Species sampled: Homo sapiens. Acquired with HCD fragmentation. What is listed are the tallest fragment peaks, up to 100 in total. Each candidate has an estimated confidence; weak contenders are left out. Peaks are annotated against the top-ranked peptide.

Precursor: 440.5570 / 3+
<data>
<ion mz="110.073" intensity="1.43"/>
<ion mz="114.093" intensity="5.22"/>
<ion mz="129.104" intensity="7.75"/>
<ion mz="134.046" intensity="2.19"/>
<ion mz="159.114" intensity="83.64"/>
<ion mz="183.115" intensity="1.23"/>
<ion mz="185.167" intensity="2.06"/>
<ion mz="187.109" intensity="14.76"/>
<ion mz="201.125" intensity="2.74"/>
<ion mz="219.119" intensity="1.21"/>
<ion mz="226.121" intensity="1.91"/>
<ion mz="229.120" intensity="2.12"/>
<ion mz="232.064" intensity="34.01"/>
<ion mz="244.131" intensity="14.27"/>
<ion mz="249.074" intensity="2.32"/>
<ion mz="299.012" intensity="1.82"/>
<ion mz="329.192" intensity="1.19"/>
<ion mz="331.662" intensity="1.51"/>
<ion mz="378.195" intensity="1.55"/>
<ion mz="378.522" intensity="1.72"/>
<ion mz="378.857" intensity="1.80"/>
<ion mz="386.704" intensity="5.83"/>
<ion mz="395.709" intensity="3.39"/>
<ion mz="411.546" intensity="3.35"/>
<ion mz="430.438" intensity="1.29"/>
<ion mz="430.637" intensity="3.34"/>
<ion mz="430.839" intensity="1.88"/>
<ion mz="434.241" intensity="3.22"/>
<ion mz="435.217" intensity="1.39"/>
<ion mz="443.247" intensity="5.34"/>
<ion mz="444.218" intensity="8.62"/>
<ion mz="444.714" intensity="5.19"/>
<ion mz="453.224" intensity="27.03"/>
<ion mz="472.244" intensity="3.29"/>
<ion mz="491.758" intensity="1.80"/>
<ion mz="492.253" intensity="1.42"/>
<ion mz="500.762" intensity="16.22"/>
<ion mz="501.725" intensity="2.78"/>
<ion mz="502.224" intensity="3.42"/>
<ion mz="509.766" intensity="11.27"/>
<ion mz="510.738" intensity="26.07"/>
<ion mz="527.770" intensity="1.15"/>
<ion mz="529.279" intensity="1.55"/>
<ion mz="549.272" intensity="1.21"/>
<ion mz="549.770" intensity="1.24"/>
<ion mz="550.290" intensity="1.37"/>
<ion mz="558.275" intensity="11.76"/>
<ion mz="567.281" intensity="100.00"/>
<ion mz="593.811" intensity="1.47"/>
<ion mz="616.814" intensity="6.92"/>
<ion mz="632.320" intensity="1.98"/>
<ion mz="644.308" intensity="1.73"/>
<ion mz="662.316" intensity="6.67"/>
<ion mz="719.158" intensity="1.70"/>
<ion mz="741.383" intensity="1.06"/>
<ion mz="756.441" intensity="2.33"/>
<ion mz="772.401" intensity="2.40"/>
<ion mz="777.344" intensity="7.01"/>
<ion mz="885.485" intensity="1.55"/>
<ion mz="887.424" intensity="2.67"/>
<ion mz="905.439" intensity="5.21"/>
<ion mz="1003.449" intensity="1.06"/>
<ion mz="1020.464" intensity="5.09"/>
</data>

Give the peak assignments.
y9²⁺ 567.28; a2 159.11; y7²⁺ 453.22; y8²⁺ 510.74; b2 187.11; internal DK 244.13; y9-H2O²⁺ 558.28; y7-H2O²⁺ 444.22; y6 777.34; y10²⁺ 616.81; y5 662.32; y7 905.44; y7-NH3²⁺ 444.71; y8 1020.46; y8-NH3²⁺ 502.22; y10³⁺ 411.55; internal LDKD 472.24; internal LD-CO 201.13; y7-H2O 887.42; y2 249.07; y1 134.05; internal LD 229.12; y9³⁺ isotope 378.86; y5-H2O 644.31; y9³⁺ 378.52; internal DRKE 529.28; y5²⁺ 331.66; b10²⁺ 593.81; y8-NH3 1003.45

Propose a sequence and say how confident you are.
* SVLDKDRKEDD (high, 99%)